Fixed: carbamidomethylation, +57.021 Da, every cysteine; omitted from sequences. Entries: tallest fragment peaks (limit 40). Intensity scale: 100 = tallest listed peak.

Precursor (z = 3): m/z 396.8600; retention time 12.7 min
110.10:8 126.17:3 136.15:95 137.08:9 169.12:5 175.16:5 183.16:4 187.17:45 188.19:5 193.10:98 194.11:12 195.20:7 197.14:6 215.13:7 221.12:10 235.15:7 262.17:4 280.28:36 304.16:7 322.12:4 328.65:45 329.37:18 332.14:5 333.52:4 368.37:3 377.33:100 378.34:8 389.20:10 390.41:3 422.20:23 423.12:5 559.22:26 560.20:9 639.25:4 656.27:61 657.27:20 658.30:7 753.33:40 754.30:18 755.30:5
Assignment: GYTLPPHCSR via the M+1 peak (confidence 90%)
Molecular formula: C51H78N16O15S
Share of listed intensity explained: 78%
Backbone bonds with an ion: 8 of 9
Observed mass: 1187.558 Da (M+1 peak)
Order not shown by the fragments: G1-Y2
Peaks accounted for:
110.10 8 immonium H
126.17 3 unassigned
136.15 95 immonium Y
137.08 9 unassigned
169.12 5 unassigned
175.16 5 y1+
183.16 4 unassigned
187.17 45 unassigned
188.19 5 unassigned
193.10 98 a2+
194.11 12 unassigned
195.20 7 unassigned
197.14 6 unassigned
215.13 7 unassigned
221.12 10 b2+
235.15 7 unassigned
262.17 4 y2+
280.28 36 y4++
304.16 7 b3-H2O+
322.12 4 b3+
328.65 45 y5++
329.37 18 unassigned
332.14 5 unassigned
333.52 4 unassigned
368.37 3 unassigned
377.33 100 y6++
378.34 8 unassigned
389.20 10 unassigned
390.41 3 unassigned
422.20 23 y3+
423.12 5 y3+ isotope
559.22 26 y4+
560.20 9 y4+ isotope
639.25 4 y5-NH3+
656.27 61 y5+
657.27 20 y5+ isotope
658.30 7 unassigned
753.33 40 y6+
754.30 18 y6+ isotope
755.30 5 unassigned

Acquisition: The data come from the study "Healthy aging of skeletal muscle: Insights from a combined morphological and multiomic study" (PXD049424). The sample was obtained from Homo sapiens. Protein digestion was performed with trypsin. These are HCD spectra acquired on Orbitrap Fusion Lumos. MS2 resolution: low (0.5 m/z tolerance).